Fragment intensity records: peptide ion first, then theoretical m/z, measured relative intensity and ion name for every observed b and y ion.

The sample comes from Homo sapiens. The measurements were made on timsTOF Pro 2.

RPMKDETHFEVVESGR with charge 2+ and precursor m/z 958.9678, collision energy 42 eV
319.172	999	y3
513.297	201	b4
628.324	302	b5
646.352	465	y6
775.394	643	y7
1289.612	271	y11
1598.763	77	b13

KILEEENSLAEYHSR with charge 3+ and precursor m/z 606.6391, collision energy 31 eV
262.151	999	y2
355.270	192	b3
381.680	807	y6^2
399.210	577	y3
438.222	487	y7^2
472.240	666	b8^2
481.738	141	y8^2
562.273	628	y4
628.822	602	b11^2
667.802	756	y11^2
691.316	628	y5
742.398	295	b6
762.353	128	y6
788.866	692	y13^2
856.441	602	b7
875.437	397	y7
943.473	128	b8
962.469	333	y8
1076.512	141	y9
1205.555	602	y10
1463.640	154	y12

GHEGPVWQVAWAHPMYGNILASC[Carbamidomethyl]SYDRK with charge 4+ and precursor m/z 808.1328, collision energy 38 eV
303.214	413	y2
324.130	579	b3
381.152	398	b4
414.687	203	y6^2
418.241	83	y3
446.209	188	b8^2
458.203	428	y7^2
493.722	533	y8^2
495.743	285	b9^2
550.264	383	y9^2
577.273	646	b6
581.304	443	y4
606.806	398	y10^2
668.336	428	y5
728.349	218	b13^2
828.367	496	y6
839.390	338	y14^2
842.396	218	b15^2
887.916	225	y15^2
891.411	488	b8
915.399	376	y7
952.438	346	b17^2
956.446	218	y16^2
986.436	796	y8
990.479	406	b9
991.964	390	y17^2
1009.460	999	b18^2
1061.516	188	b10
1066.002	346	b19^2
1085.004	466	y18^2
1099.520	586	y9
1120.522	368	y19^2
1122.544	368	b20^2
1158.063	330	b21^2
1170.057	338	y20^2
1201.579	804	b22^2
1212.604	315	y10
1247.596	90	b11
1318.633	90	b12
1326.647	83	y11
1327.126	195	y22^2
1455.692	383	b13

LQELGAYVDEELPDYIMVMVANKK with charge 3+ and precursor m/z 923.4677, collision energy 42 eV
242.150	784	b2
275.208	299	y2
371.193	794	b3
460.288	401	y4
484.277	280	b4
541.298	215	b5
559.356	373	y5
598.830	103	y10^2
612.335	644	b6
690.397	448	y6
704.870	411	y12^2
761.412	327	y13^2
775.398	318	b7
789.465	196	y7
874.467	383	b8
920.506	196	y8
947.968	681	y16^2
989.494	364	b9
997.502	112	y17^2
1033.590	93	y9
1079.034	121	y18^2
1114.552	821	y19^2
1118.536	93	b10
1143.063	93	y20^2
1196.653	93	y10
1199.605	999	y21^2
1247.579	439	b11
1264.127	364	y22^2
1360.663	112	b12
1408.733	625	y12
1521.817	224	y13
1650.859	131	y14

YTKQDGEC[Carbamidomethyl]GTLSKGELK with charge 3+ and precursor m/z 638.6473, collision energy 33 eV
260.197	784	y2
387.740	860	y7^2
411.685	911	b7^2
446.261	557	y4
521.272	139	b4
546.790	316	y10^2
574.356	721	y5
639.822	999	y12^2
661.388	658	y6
697.335	582	y13^2
761.364	152	y14^2
774.472	266	y7
825.412	266	y15^2
875.520	126	y8
932.541	923	y9
1278.636	303	y12
1340.579	480	b12

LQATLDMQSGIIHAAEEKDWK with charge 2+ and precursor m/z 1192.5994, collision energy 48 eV
448.219	479	y3
576.314	137	y4
642.346	999	b6
705.357	137	y5
773.386	329	b7
901.445	616	b8
1113.532	329	y9
1226.616	150	y10
1408.725	493	b13
1479.762	274	b14

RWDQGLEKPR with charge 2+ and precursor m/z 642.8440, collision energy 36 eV
343.188	520	b2
458.215	862	b3
529.309	807	y4
586.273	520	b4
643.295	972	b5
699.415	315	y6
827.473	999	y7
885.421	835	b7
1110.569	671	b9
1128.580	561	y9

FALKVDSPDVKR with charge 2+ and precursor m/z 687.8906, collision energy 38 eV
332.197	195	b3
402.282	324	y3
460.292	130	b4
559.360	947	b5
701.394	882	y6
816.421	285	y7
915.489	661	y8
973.499	999	b9
1043.584	143	y9

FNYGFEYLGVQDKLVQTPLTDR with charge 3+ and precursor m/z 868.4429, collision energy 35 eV
262.119	943	b2
391.194	523	y3
415.722	719	y7^2
425.182	196	b3
482.203	327	b4
601.330	327	y5
629.272	261	b5
702.378	999	y6
707.388	560	y12^2
756.923	383	y13^2
758.314	243	b6
785.433	952	y14^2
830.437	551	y7
841.975	654	y15^2
887.446	261	b15^2
921.378	439	b7
923.507	448	y16^2
929.505	541	y8
951.475	93	b16^2
988.028	430	y17^2
1034.462	401	b8
1042.589	495	y9
1061.563	290	y18^2
1090.073	616	y19^2
1171.605	560	y20^2
1190.552	93	b10
1228.626	420	y21^2
1413.770	103	y12